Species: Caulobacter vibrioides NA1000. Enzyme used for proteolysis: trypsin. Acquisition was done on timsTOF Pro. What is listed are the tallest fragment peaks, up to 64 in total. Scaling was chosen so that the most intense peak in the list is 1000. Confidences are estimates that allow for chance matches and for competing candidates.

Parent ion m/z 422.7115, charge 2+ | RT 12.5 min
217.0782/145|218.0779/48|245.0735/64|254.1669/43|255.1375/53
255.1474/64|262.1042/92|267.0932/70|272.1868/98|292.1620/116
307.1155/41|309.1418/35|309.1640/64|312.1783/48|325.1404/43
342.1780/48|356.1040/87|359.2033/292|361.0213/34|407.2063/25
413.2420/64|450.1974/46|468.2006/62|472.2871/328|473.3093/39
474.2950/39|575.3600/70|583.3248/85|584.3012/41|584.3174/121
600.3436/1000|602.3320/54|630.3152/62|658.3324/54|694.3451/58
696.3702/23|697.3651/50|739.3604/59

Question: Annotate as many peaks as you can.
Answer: 217.0782: a2, 245.0735: b2, 255.1474: y2-17, 292.1620: y5-17(2+), 342.1780: y3-17, 356.1040: b3-17, 359.2033: y3, 468.2006: b4-18, 472.2871: y4, 583.3248: y5-17, 600.3436: y5

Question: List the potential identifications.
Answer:
  DEQLSPR 90%